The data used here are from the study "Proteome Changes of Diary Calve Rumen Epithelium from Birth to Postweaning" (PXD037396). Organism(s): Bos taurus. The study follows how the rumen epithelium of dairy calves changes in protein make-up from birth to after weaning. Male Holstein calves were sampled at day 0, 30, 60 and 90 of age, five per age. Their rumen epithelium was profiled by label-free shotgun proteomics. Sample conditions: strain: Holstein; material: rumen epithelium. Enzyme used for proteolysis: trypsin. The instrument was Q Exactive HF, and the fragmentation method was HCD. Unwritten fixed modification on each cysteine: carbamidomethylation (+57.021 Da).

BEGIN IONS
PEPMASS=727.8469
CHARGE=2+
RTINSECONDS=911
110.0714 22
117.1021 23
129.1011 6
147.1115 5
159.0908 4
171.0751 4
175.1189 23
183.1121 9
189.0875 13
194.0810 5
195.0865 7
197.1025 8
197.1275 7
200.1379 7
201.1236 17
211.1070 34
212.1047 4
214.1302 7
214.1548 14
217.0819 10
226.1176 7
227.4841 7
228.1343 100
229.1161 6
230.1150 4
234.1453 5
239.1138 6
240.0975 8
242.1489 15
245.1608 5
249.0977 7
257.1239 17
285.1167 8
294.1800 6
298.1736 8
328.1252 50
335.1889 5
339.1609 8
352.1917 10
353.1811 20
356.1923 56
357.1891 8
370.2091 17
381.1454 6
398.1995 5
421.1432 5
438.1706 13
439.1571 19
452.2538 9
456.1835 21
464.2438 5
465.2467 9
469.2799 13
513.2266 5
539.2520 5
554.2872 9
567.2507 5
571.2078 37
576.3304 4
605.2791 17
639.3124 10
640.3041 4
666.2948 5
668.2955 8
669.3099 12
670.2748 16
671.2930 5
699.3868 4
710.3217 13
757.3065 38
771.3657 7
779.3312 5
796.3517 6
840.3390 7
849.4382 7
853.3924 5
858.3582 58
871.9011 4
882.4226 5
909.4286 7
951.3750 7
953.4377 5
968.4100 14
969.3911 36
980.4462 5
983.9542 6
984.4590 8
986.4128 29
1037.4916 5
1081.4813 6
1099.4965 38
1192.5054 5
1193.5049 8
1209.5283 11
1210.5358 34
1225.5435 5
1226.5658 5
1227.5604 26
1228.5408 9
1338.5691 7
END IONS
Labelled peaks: 228.1343 b2 | 858.3582 y8 | 356.1923 b3 | 328.1252 y3 | 757.3065 y7 | 1099.4965 y10 | 571.2078 y5 | 969.3911 y9-NH3 | 211.1070 b2-NH3 | 1210.5358 y11-NH3 | 986.4128 y9 | 1227.5604 y11 | 110.0714 H immonium | 456.1835 y4 | 439.1571 y4-NH3 | 257.1239 internal QQ | 605.2791 y11-H2O^2 | 370.2091 internal QQL | 670.2748 y6 | 242.1489 internal QL | 968.4100 y9-H2O | 214.1548 internal QL-CO | 189.0875 internal TS | 438.1706 y4-H2O | 469.2799 b4 | 669.3099 y12-H2O^2 | 452.2538 b4-NH3 | 339.1609 b3-NH3 | 840.3390 y8-H2O | 195.0865 internal HG | 200.1379 a2 | 1081.4813 y10-H2O | 230.1150 internal QT | 171.0751 internal TS-H2O | 212.1047 internal QT-H2O
Peptide candidates:
1. VQQLQTSVDQHGD [99%]
Mods: none
Formula: C59H95N19O24
Monoisotopic mass: 1453.6797 Da
Precursor error: -0.3 ppm
Protein match: KRT4 protein (KRT4, A4IFP2)
Protein's organism: Bos taurus
Measured neutral mass: 1453.679 Da
Specificity: one end was not made by the enzyme